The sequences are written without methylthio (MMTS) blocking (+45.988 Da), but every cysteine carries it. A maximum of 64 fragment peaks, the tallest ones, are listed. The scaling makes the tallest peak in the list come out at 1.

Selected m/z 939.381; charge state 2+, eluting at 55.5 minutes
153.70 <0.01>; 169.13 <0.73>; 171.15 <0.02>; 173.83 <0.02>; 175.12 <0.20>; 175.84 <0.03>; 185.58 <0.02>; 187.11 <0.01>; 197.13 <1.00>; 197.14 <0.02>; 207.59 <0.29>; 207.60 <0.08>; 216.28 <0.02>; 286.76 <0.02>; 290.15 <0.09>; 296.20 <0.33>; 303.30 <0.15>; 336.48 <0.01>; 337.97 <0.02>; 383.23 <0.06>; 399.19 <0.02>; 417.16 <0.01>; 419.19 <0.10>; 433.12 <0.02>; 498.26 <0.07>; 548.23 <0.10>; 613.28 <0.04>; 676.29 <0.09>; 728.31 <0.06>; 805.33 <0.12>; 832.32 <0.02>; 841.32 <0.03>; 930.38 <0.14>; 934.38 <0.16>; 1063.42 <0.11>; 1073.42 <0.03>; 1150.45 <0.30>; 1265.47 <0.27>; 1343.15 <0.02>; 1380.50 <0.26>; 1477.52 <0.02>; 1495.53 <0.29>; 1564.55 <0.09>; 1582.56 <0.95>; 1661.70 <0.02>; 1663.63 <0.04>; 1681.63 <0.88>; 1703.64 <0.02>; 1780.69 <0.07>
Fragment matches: [(175.12, "y1+ +R"), (290.15, "y2+ +D"), (419.19, "y3+ +E"), (548.23, "y4+ +E"), (676.29, "y5+ +Q"), (805.33, "y6+ +E"), (934.38, "y7+ +E"), (1063.42, "y8+ +E"), (1150.45, "y9+ +S"), (1265.47, "y10+ +D"), (1380.50, "y11+ +D"), (1495.53, "y12+ +D"), (1582.56, "y13+ +S"), (1681.63, "y14+ +V"), (841.32, "y14++"), (1780.69, "y15+ +V"), (197.13, "b2+ +PV"), (296.20, "b3+ +V"), (383.23, "b4+ +S"), (498.26, "b5+ +D"), (613.28, "b6+ +D"), (728.31, "b7+ +D"), (1073.42, "b10+ +SEE"), (1703.64, "b15+"), (1477.52, "y12-H2O+"), (1564.55, "y13-H2O+"), (1663.63, "y14-H2O+"), (832.32, "y14-H2O++"), (169.13, "a2+"), (930.38, "precursor-H2O++"), (187.11, "internal VS"), (417.16, "internal VSDD"), (433.12, "internal SDDD")]
Assignment: PVVSDDDSEEEQEEDR
Confidence in the match: confident, 99%
Chemical formula: C73H112N20O38
Theoretical neutral mass: 1876.7446 Da
Matched intensity: 90%
Backbone bonds with an ion: 15 of 15
Protein: SWI/SNF-related matrix-associated actin-dependent regulator of chromatin subfamily A member 4 (Smarca4, Q3TKT4)
Position in protein: 1590-1605
Taxon: Mus musculus

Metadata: organism=Mus musculus. Protein digestion was performed with trypsin. Spectra were acquired by HCD fragmentation.